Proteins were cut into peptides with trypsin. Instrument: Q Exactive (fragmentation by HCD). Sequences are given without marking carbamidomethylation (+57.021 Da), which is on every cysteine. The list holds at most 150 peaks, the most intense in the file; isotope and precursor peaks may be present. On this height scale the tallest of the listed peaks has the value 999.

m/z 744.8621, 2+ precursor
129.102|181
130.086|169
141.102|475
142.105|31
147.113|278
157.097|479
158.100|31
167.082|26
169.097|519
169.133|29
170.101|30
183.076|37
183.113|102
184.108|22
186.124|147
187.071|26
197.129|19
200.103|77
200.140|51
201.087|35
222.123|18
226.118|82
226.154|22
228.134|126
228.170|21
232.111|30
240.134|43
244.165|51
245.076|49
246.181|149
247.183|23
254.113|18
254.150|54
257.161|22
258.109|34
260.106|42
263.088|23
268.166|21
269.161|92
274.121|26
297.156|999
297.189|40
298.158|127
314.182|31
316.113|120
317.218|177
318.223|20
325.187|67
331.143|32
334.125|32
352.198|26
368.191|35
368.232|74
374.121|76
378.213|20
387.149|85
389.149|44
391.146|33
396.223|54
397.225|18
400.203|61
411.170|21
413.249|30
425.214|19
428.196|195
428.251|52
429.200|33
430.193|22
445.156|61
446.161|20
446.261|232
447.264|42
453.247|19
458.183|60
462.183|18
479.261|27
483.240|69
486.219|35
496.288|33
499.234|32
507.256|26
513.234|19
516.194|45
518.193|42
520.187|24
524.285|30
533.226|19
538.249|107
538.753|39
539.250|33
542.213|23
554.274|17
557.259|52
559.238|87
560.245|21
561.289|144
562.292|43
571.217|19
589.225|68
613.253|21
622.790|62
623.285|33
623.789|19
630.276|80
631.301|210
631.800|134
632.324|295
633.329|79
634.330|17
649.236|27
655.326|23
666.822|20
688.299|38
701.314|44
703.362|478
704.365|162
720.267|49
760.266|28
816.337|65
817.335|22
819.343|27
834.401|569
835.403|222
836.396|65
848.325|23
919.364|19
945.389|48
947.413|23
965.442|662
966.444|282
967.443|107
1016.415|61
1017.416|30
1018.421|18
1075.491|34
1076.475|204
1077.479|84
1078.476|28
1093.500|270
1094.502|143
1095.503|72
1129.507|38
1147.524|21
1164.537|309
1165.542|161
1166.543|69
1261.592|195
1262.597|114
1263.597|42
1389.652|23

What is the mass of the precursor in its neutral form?
1487.710 Da, from (m/z − 1.00728) × 2.

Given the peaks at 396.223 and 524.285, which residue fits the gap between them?
The distance between the peaks is 128.062, which fits the residue mass of glutamine (Q), 128.059.

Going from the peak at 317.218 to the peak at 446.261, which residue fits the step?
Gap: 129.043 | Match: glutamate (E) | Residue mass: 129.043

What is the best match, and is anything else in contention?
VGAPAQMMAADEAVK (confident, 99%)

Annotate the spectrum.
a2+ = 129.102; y1-NH3+ = 130.086; int. AP-CO = 141.102; int. AP-CO 13C = 142.105; y1+ = 147.113; b2+ = 157.097; b2+ 13C = 158.100; int. AP = 169.097; int. AP 13C = 170.101; int. EA-H2O = 183.076; int. AD = 187.071; int. AQ = 200.103; a3+ = 200.140; int. EA = 201.087; int. GAP = 226.118; b3+ = 228.134; y2-H2O+ = 228.170; int. QM-CO = 232.111; int. APA = 240.134; int. DE = 245.076; y2+ = 246.181; y2+ 13C = 247.183; int. AAD = 258.109; int. QM = 260.106; int. MM = 263.088; int. MAA = 274.121; int. PAQ = 297.156; int. PAQ 13C = 298.158; int. ADE = 316.113; y3+ = 317.218; y3+ 13C = 318.223; b4+ = 325.187; int. AQM = 331.143; int. MMA = 334.125; int. APAQ = 368.191; a5+ = 368.232; b5-H2O+ = 378.213; int. AADE = 387.149; int. MAAD = 389.149; int. QMM = 391.146; b5+ = 396.223; b5+ 13C = 397.225; int. PAQM = 428.196; y4-H2O+ = 428.251; int. PAQM 13C = 429.200; y4+ = 446.261; y4+ 13C = 447.264; int. AQMM = 462.183; a6+ = 496.288; b6-NH3+ = 507.256; b6+ = 524.285; y10-H2O++ = 538.249; y10-H2O++ 13C = 538.753; y10-H2O++ 13C2 = 539.250; int. PAQMM = 559.238; int. PAQMM 13C = 560.245; y5+ = 561.289; y5+ 13C = 562.292; y12-NH3++ = 622.790; int. PAQMMA = 630.276; y12++ = 631.301; y12++ 13C = 631.800; y6+ = 632.324; y6+ 13C = 633.329; y6+ 13C2 = 634.330; b7+ = 655.326; y13++ = 666.822; y7+ = 703.362; y7+ 13C = 704.365; y8+ = 834.401; y8+ 13C = 835.403; y9+ = 965.442; y9+ 13C = 966.444; y9+ 13C2 = 967.443; y10-H2O+ = 1075.491; y10-NH3+ = 1076.475; y10-NH3+ 13C = 1077.479; y10-NH3+ 13C2 = 1078.476; y10+ = 1093.500; y10+ 13C = 1094.502; y10+ 13C2 = 1095.503; y11+ = 1164.537; y11+ 13C = 1165.542; y11+ 13C2 = 1166.543; y12+ = 1261.592; y12+ 13C = 1262.597; y12+ 13C2 = 1263.597; y14+ = 1389.652